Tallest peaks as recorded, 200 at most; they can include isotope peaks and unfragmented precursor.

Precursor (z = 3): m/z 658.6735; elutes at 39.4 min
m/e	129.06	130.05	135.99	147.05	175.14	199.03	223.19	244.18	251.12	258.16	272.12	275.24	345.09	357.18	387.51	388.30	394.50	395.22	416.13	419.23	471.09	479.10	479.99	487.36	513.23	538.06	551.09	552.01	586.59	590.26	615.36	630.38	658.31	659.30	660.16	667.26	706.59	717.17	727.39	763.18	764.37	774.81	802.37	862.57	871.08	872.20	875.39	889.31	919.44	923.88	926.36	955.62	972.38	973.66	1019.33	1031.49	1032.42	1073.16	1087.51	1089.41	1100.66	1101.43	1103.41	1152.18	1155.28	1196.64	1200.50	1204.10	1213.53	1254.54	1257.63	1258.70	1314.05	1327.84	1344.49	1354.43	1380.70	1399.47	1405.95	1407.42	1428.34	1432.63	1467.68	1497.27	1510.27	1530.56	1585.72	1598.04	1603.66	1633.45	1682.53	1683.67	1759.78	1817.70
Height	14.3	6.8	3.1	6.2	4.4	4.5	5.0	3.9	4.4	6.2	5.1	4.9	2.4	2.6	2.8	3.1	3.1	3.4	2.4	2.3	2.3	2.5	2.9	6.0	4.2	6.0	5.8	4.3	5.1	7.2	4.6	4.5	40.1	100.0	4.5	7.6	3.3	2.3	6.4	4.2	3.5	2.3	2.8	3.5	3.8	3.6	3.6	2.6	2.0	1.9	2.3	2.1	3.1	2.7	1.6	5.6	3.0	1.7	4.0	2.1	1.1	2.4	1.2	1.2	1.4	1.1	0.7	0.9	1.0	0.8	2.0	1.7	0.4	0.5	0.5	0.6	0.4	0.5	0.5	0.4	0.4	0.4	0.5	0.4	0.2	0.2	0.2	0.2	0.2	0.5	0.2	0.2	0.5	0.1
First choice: HIIDTHGLDTGSITPSGPR (very high, 99%)
PTMs: none
Elemental formula: C84H136N26O29
Monoisotopic mass: 1972.9967 Da
Precursor error: +1.0 ppm
Matched intensity: 16%
Measured neutral mass: 1972.999 Da
Assignments:
mz,ion
175.14,y1
223.19,a2
251.12,b2
272.12,y2
416.13,y4
479.10,b4
513.23,y5
538.06,y16+++
615.36,b12-H2O++
717.17,b6
727.39,y7
862.57,y17++
919.44,y18++
972.38,y10
1087.51,y11
1103.41,b10
1200.50,y12
1257.63,y13
1258.70,y13 isotope

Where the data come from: The material is from Xenopus laevis. Recorded for this sample: material: egg extract; extract: biotinylated H3.3 N-terminal tail peptide pull-down, streptavidin beads. The digest was prepared with trypsin. The instrument was Orbitrap Fusion, and the fragmentation method was HCD. Low-resolution MS/MS; allow 0.5 m/z on fragment masses.